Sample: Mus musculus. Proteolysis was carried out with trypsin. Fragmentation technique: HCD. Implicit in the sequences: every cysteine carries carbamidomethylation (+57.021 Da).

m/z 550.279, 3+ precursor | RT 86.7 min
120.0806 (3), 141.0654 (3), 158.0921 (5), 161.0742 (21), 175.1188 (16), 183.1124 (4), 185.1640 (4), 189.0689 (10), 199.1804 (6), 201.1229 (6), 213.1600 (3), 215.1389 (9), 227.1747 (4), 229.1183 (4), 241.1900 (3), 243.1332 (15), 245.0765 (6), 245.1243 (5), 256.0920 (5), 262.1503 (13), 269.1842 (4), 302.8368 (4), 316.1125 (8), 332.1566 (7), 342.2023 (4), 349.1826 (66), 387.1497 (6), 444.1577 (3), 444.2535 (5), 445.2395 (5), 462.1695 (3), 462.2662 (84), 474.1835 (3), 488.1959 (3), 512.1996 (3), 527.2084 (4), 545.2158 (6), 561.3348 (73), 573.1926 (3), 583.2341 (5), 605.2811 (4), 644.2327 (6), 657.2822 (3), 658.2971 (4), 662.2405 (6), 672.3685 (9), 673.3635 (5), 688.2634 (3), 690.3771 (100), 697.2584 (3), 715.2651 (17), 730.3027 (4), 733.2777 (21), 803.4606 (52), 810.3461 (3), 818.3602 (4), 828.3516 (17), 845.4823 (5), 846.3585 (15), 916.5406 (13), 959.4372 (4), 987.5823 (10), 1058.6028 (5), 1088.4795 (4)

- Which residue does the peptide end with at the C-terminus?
  It is arginine (R).

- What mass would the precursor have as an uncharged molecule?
  By the relation M = (m/z − 1.00728) × 3, M is 1647.815 Da.

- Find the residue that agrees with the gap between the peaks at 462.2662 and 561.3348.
  With a residue mass of 99.0684, valine (V) matches the gap of 99.0686.

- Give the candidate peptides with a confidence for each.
    GMGTDEAAIIEVLSSR (prob. 0.99)

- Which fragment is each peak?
  158.0921 (y1-NH3+), 161.0742 (a2+), 175.1188 (y1+), 183.1124 (internal LS-H2O), 185.1640 (internal VL-CO), 189.0689 (b2+), 199.1804 (internal II-CO), 201.1229 (internal LS), 213.1600 (internal VL), 215.1389 (internal IE-CO), 227.1747 (internal II), 229.1183 (internal EV), 243.1332 (internal IE), 245.0765 (internal DE), 245.1243 (y2-NH3+), 262.1503 (y2+), 316.1125 (internal DEA), 332.1566 (y3-NH3+), 342.2023 (internal IEV), 349.1826 (y3+), 387.1497 (internal DEAA), 444.1577 (b5-H2O+), 444.2535 (y4-H2O+), 445.2395 (y4-NH3+), 462.1695 (b5+), 462.2662 (y4+), 561.3348 (y5+), 573.1926 (b6-H2O+), 644.2327 (b7-H2O+), 662.2405 (b7+), 672.3685 (y6-H2O+), 690.3771 (y6+), 715.2651 (b8-H2O+), 733.2777 (b8+), 803.4606 (y7+), 828.3516 (b9-H2O+), 846.3585 (b9+), 916.5406 (y8+), 987.5823 (y9+)

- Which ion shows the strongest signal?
  The signal at m/z 690.3771 corresponds to y6+, namely the last 6 residues (EVLSSR), charge 1+.

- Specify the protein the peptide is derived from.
  Annexin A13 (Anxa13, Q99JG3), residues 30 to 45.

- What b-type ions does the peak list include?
  b2, b5, b7, b8 and b9.